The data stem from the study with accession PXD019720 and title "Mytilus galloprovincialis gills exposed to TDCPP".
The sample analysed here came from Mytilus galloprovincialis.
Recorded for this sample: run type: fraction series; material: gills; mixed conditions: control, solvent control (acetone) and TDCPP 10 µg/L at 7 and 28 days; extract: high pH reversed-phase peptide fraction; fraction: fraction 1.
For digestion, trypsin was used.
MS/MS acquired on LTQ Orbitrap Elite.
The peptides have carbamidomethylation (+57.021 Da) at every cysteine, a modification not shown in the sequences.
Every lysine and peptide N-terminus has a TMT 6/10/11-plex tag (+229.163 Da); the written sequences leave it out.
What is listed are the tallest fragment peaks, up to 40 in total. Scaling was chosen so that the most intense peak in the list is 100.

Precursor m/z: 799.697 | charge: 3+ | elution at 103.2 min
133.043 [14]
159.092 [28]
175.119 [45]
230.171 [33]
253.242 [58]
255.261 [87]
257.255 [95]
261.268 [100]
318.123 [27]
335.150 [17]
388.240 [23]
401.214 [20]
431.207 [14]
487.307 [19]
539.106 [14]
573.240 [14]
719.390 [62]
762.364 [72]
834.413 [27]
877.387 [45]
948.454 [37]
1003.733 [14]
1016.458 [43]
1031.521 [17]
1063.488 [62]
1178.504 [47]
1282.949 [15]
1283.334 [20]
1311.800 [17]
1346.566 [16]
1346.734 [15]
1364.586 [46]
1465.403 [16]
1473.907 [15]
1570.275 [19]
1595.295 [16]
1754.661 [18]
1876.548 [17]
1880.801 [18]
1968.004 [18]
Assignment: GTVCDDRWDDNDATVICR (prob. 99%)
Formula: C94[13C]4H154N29[15N]O36S2; Explained intensity: 53%; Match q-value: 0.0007; Source protein: Neurotrypsin (MGAL_10B004920, A0A8B6GBY5); Position in protein: 1377-1394; Measured neutral mass: 2396.069 Da; Order not shown by the fragments: G1-T2, C4-D5, A13-I16
Interpreted peaks:
133.043  imm C(cam)
159.092  imm W
175.119  y1
230.171  cleaved tag
318.123  y2-NH3
335.150  y2
388.240  b2
431.207  y3-NH3
487.307  b3
573.240  internal DDRW
719.390  y6
762.364  b5
834.413  y7
877.387  b6
948.454  y8
1016.458  b7-NH3
1063.488  y9
1178.504  y10
1346.566  y11-H2O
1364.586  y11